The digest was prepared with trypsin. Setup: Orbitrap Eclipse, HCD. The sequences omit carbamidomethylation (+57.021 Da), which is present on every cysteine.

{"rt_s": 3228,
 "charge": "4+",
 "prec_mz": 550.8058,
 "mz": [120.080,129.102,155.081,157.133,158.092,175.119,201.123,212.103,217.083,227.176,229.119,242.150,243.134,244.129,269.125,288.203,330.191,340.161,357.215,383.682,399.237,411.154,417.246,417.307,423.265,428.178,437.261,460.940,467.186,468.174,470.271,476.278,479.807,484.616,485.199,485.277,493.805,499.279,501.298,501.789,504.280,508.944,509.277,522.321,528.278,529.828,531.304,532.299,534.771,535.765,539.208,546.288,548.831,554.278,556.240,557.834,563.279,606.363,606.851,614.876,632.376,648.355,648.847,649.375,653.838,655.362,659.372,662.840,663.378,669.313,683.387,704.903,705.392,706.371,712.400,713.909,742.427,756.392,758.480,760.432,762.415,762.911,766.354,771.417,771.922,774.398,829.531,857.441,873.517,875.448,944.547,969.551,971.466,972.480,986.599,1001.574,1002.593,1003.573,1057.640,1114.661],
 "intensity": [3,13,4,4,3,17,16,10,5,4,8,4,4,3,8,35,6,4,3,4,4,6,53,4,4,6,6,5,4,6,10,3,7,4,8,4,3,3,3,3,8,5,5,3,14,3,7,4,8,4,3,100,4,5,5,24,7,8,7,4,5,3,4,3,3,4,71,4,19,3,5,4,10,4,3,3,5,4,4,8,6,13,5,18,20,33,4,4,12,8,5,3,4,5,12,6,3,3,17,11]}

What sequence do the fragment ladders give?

Neutral mass 2199.194 Da (precursor m/z 550.8058, 4+).

y series, reading in from the C-terminus, initial value water plus a proton (19.018):
y1 175.119: +156.101 = R
y2 288.203: +113.084 = L/I
y3 417.246: +129.043 = E
y4 546.288: +129.042 = E
y5 659.372: +113.084 = L/I
y6 774.398: +115.026 = D
y7 875.448: +101.050 = T
Beyond the last y ion, up to the whole peptide (MH+): 1324.75 = a stretch of undetermined residues

b ions in order from the N-terminus, measured from a proton (1.007):
b2 229.119: +228.112 = a gap, perhaps D + L/I, or E + V, or M + P
b3 357.215: +128.096 = K
b4 504.280: +147.065 = F
b5 632.376: +128.096 = K
b6 760.432: +128.056 = Q
b7 873.517: +113.085 = L/I
b8 986.599: +113.082 = L/I
b9 1057.640: +71.041 = A
b10 1114.661: +57.021 = G

Across the two ladders, b 1114.661 to the complement of y 875.448: 211.10 = a gap, perhaps N + P

Partial sequence: {228.112}KFKQLLAG{211.10}TDLEELR. L is written for L/I.

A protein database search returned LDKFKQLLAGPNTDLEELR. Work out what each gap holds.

LD weighs 228.111, for the gap of 228.112.
PN weighs 211.096, for the gap of 211.10.
The whole peptide comes to 2199.190 Da, against 2199.194 measured.

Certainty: 0.99
Fragment annotation: y1+ = 175.12; y2+ = 288.20; y3+ = 417.25; y4+ = 546.29; y5+ = 659.37; y5++ = 330.19; y6+ = 774.40; y7+ = 875.45; b2+ = 229.12; b3+ = 357.22; b4+ = 504.28; b5+ = 632.38; b6+ = 760.43; b7+ = 873.52; b7++ = 437.26; b8+ = 986.60; b8++ = 493.81; b9+ = 1057.64; b10+ = 1114.66; b10++ = 557.83; b11++ = 606.36; b12++ = 663.38; b13++ = 713.91; b13+++ = 476.28; b14++ = 771.42; y1-NH3+ = 158.09; y3-H2O+ = 399.24; y4-H2O+ = 528.28; y6-H2O+ = 756.39; y7-H2O+ = 857.44; y9-H2O++ = 534.77; y10-H2O++ = 563.28; b4-NH3++ = 244.13; b6-H2O+ = 742.43; b10-H2O++ = 548.83; b13-H2O++ = 704.90; b13-NH3++ = 705.39; b14-H2O++ = 762.42; b14-NH3++ = 762.91; a2+ = 201.12; int GP = 155.08; int PN = 212.10; int TD = 217.08; int LL = 227.18; int QL = 242.15; int LE = 243.13; int GPN = 269.13; int AGPN = 340.16; int PNTD = 428.18; imm(F) = 120.08; b14++ iso1 = 771.92